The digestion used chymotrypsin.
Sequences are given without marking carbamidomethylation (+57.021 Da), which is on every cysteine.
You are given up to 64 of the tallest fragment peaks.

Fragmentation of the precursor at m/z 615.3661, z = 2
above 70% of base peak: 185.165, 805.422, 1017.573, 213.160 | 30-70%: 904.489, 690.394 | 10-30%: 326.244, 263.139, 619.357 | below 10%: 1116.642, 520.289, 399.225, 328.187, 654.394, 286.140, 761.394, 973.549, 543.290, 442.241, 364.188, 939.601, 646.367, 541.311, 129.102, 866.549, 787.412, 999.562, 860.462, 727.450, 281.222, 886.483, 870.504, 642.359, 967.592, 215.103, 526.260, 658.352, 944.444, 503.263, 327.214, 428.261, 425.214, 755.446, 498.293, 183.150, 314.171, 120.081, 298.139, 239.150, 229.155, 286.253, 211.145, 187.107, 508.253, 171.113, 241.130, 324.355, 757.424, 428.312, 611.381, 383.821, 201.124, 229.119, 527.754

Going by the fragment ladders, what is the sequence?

Precursor (2+) at m/z 615.3661: neutral mass 1228.718 Da.

y ladder (C-terminus first), start = water + proton (19.018):
y2 263.139: +244.121 = maybe F + P, or L/I + M; order not shown
y3 364.188: +101.049 = T
y4 520.289: +156.101 = R
y5 619.357: +99.068 = V
y6 690.394: +71.037 = A
y7 805.422: +115.028 = D
y8 904.489: +99.067 = V
y9 1017.573: +113.084 = L/I
y10 1116.642: +99.069 = V
MH+ minus the last y ion: 113.08 = L/I

b series, N-terminal residue first, counted from a proton (1.007):
b2 213.160: +212.153 = maybe L/I + V; order not shown
b3 326.244: +113.084 = L/I
b? 611.381: +285.137 = maybe E + R, or V + W; order not shown
b? 866.549: +255.168 = maybe R + V; order not shown
b? 967.592: +101.043 = T
Delta mass, final b ion to full peptide (MH+ minus water): 244.12 = maybe F + P, or L/I + M; order not shown

Reading, N- to C-terminus: LVLVDAVRT<gap 244.121> (unresolved stretches are given as masses). Each L may be isoleucine.

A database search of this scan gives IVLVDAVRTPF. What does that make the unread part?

244.121 Da is PF, whose residues add up to 244.121.
The whole peptide comes to 1228.718 Da, against 1228.718 measured.

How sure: high
Fragment matches:
imm(F)	120.081
int. AV	171.113
a2	185.165
int. VD-CO	187.107
b2	213.160
int. VD	215.103
y2	263.139
int. VDA	286.140
b3	326.244
int. AVR	327.214
int. LVD	328.187
y3	364.188
int. LVDA	399.225
int. AVRT	428.261
int. DAVR	442.241
y4-NH3	503.263
y4	520.289
b6	611.381
y5	619.357
y6	690.394
y7-H2O	787.412
y7	805.422
b8	866.549
y8-H2O	886.483
y8	904.489
a9	939.601
b9	967.592
y9-H2O	999.562
y9	1017.573
y10	1116.642